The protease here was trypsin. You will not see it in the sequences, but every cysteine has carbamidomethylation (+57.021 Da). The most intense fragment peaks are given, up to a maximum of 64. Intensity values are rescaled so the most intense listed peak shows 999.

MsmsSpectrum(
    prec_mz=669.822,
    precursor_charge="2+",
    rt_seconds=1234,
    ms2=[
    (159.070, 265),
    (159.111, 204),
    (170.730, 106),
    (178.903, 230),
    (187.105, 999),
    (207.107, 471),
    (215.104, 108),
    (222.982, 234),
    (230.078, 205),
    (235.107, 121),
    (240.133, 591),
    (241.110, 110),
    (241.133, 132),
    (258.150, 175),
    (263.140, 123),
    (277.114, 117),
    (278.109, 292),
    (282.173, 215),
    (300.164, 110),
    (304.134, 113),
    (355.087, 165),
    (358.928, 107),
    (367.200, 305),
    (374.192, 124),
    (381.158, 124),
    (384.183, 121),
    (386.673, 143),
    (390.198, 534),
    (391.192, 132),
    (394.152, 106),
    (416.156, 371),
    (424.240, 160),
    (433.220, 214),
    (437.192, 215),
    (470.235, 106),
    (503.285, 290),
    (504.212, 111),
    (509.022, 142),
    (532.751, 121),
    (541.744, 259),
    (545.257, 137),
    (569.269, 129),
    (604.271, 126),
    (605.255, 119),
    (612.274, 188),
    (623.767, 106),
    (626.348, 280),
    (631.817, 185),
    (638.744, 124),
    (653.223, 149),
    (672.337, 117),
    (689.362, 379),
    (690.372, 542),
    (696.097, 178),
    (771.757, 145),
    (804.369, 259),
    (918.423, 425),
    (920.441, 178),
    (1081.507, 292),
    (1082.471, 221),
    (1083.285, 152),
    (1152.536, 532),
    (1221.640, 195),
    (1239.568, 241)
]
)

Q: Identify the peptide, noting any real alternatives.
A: VSAYNDWINEK, 99%

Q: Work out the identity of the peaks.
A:
y3: 390.198
y4: 503.285
y5: 689.362
y7: 918.423
y8: 1081.507
y9: 1152.536
y10: 1239.568
b2: 187.105
y5-NH3: 672.337
b3-H2O: 240.133
a2: 159.111
int. NDW: 416.156

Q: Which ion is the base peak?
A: The peak at m/z 187.105 is assigned to b2, which represents the first 2 residues (VS), charge 1+.

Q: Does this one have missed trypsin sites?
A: The peptide contains none.

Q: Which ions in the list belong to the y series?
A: y3, y4, y5, y7, y8, y9 and y10.

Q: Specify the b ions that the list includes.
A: b2.